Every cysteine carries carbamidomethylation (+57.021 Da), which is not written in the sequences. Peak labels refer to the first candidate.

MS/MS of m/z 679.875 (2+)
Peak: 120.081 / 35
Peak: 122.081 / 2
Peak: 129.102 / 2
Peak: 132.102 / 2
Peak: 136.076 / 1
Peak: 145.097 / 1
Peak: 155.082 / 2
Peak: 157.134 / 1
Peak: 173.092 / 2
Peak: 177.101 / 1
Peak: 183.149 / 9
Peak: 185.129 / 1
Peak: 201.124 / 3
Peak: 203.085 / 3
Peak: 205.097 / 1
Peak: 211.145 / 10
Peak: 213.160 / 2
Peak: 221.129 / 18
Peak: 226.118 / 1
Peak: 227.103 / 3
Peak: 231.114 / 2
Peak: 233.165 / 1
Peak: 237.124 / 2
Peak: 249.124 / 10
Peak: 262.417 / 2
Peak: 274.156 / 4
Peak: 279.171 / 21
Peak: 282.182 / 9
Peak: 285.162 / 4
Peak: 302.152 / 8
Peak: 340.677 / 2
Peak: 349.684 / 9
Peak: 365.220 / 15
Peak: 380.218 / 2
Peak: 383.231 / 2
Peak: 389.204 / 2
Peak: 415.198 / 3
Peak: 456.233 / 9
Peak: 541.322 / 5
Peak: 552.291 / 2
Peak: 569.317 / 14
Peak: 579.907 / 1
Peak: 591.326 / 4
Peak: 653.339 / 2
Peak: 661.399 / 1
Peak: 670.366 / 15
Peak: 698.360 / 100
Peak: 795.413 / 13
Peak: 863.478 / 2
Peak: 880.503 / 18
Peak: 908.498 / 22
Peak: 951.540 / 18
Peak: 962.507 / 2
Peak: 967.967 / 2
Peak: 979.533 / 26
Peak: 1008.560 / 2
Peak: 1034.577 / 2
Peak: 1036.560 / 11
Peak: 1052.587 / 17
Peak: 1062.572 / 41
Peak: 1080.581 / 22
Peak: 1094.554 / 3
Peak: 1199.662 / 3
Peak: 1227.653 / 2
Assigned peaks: 132.102 y1, 279.171 y2, 380.218 y3, 661.399 y6, 456.233 b4, 569.317 b5, 698.360 b6, 349.684 b6++, 795.413 b7, 908.498 b8, 979.533 b9, 1080.581 b10, 1227.653 b11, 552.291 b5-NH3, 340.677 b6-H2O++, 389.204 b7-H2O++, 962.507 b9-NH3, 1062.572 b10-H2O, 541.322 a5, 670.366 a6, 880.503 a8, 951.540 a9, 1052.587 a10, 1199.662 a11, 145.097 AT-CO internal, 155.082 AT-H2O internal, 157.134 AL-CO internal, 173.092 AT internal, 183.149 PL-CO internal, 185.129 AL internal, 211.145 PL internal, 221.129 TF-CO internal, 227.103 EP internal, 231.114 TF-H2O internal, 249.124 TF internal, 282.182 PLA internal, 383.231 PLAT internal, 120.081 F immonium
Best match: RNNALEPLATFL
Certainty: 99%
Modified residues: none; Chemical formula: C61H99N17O18; Calculated monoisotopic mass: 1357.7354 Da; Bond coverage: 8 of 11; Taxon: Caenorhabditis elegans; Order taken from the database: R1-A4

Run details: The sample was prepared from Caenorhabditis elegans. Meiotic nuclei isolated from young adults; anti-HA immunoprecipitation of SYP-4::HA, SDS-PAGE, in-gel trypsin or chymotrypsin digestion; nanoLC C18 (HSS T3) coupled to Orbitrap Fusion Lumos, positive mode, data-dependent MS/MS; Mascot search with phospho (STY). The sample: strain: syp-4::ha(ie29); gfp::cosa-1(meIs8); genotype: HA-tagged SYP-4, GFP-tagged COSA-1; material: meiotic nuclei from germline; time: young adult (48 hours after L1); medium: peptone-enriched nematode growth medium with E. coli OP50; treatment: bait: anti-HA antibody (SYP-4::HA); extract: anti-HA immunoprecipitation, in-gel digestion. The protease used was chymotrypsin.